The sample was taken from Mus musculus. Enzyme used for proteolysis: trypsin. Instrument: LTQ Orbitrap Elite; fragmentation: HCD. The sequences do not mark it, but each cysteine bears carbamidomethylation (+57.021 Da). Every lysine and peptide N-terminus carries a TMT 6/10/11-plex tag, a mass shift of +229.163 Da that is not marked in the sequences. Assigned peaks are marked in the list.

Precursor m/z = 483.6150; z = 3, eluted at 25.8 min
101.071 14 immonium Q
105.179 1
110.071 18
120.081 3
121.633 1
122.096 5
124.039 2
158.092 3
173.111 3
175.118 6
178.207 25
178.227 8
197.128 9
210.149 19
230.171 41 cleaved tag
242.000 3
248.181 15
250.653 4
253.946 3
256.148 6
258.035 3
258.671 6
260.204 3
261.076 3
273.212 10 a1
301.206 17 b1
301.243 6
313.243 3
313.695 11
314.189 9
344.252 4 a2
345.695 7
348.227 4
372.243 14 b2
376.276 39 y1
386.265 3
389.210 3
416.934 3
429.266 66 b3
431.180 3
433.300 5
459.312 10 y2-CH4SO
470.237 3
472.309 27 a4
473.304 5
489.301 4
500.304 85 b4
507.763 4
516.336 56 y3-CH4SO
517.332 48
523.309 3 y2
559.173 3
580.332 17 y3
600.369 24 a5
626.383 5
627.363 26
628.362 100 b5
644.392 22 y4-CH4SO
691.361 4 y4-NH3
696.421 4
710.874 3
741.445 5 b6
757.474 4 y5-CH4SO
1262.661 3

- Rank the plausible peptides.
  #1 AAGAQIQGM[+15.9949]K (prob. 99%)

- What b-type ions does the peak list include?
  b1, b2, b3, b4, b5 and b6.

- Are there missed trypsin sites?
  There are none.

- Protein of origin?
  NAD(P) transhydrogenase, mitochondrial (Nnt, Q61941), residues 108 to 117 (shared; other genes: 1).